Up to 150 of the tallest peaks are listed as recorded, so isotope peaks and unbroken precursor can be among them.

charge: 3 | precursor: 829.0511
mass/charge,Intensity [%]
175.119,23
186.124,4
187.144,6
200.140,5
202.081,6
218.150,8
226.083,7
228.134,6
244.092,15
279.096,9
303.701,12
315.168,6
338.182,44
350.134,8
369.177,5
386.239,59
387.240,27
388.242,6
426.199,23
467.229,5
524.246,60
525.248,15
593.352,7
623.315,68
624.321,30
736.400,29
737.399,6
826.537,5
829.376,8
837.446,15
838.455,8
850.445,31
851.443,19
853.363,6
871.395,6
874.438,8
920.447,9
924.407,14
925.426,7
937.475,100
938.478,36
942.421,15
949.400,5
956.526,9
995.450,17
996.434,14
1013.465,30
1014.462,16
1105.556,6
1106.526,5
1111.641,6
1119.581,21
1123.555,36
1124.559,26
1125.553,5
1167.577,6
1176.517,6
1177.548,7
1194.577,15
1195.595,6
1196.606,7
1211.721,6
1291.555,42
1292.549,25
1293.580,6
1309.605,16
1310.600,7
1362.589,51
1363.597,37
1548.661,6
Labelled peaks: 175.119 y(1), 338.182 y(2), 467.229 y(3), 524.246 y(4), 623.315 y(5), 736.400 y(6), 850.445 y(7), 937.475 y(8), 1123.555 y(9), 1309.605 y(11), 244.092 b(2), 871.395 b(8), 942.421 b(9), 1013.465 b(10), 1176.517 b(11), 1291.555 b(12), 1362.589 b(13), 1548.661 b(14), 920.447 y(8)-NH3, 1106.526 y(9)-NH3, 226.083 b(2)-H2O, 995.450 b(10)-H2O, 996.434 b(10)-NH3, 315.168 a(3), 200.140 int. NL-CO, 202.081 int. SN, 228.134 int. NL, 279.096 int. YD, 350.134 int. AYD, 525.248 y(4) isotope, 624.321 y(5) isotope, 737.399 y(6) isotope, 851.443 y(7) isotope, 938.478 y(8) isotope, 1014.462 b(10) isotope, 1124.559 y(9) isotope, 1125.553 y(9) 2nd isotope, 1292.549 b(12) isotope, 1310.600 y(11) isotope, 1363.597 b(13) isotope
Call: ENVADRGEAAYDAWSNLVGEYR
Reliability: 0.99
Chemical formula: C107H157N31O38
Precursor mass error: +0.4 ppm
Explained intensity: 73%
Bond coverage: 15 of 21
Neutral mass: 2484.131 Da
Order taken from the database: E1-N2, V3-E8

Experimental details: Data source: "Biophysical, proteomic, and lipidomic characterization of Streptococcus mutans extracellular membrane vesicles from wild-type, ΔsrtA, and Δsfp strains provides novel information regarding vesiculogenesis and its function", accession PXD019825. The sample was prepared from Streptococcus mutans serotype C. Bligh and Dyer protein extraction, trypsin/Lys-C digestion, nanoLC on C18 with a 260 min gradient, Q Exactive HF Orbitrap, label-free, data-dependent acquisition. Experimental condition: material: cytoplasmic membrane; medium: Terleckyj defined medium; genotype: srtA deletion. The peptides come from proteins digested with trypsin. Spectrometer: Q Exactive HF.